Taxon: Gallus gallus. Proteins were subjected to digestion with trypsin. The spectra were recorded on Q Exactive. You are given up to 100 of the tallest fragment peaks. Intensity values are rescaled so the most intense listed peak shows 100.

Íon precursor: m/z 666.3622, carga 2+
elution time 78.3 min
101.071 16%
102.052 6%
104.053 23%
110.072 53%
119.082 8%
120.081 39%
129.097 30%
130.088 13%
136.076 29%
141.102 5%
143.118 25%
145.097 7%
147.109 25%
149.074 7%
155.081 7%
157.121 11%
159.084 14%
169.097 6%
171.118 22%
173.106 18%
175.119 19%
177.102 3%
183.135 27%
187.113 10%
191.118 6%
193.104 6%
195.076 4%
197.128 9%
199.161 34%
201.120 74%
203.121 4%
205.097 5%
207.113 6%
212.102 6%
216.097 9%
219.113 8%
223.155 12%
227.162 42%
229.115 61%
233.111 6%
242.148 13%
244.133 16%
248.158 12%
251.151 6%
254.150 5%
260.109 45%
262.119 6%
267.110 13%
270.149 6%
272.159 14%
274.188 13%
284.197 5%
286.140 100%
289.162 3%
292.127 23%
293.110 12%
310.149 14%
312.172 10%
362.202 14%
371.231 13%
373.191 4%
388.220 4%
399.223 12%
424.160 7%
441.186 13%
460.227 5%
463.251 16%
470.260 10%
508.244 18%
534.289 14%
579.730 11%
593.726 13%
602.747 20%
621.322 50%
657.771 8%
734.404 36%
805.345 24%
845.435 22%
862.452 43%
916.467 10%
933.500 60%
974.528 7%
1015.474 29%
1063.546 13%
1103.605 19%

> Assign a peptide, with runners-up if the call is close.
DLGLAQISATNTK (confidence 99%)

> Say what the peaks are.
* 248.158 = y_2 +TK
* 362.202 = y_3 +N
* 463.251 = y_4 +T
* 534.289 = y_5 +A
* 621.322 = y_6 +S
* 734.404 = y_7 +I
* 933.500 = y_9 +AQ
* 1103.605 = y_11 +GL
* 229.115 = b_2 +DL
* 286.140 = b_3 +G
* 399.223 = b_4 +L
* 470.260 = b_5 +A
* 130.088 = y_1-NH3
* 845.435 = y_8-NH3
* 916.467 = y_9-NH3
* 201.120 = a_2
* 371.231 = a_4
* 242.148 = int. GLA
* 254.150 = int. ISA-H2O
* 272.159 = int. ISA
* 284.197 = int. LGL
* 101.071 = immonium Q

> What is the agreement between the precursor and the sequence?
The theoretical value, m/z 666.3619, yields a relative error of +0.5 ppm.

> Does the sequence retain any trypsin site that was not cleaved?
Zero missed sites.

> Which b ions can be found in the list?
b2, b3, b4 and b5.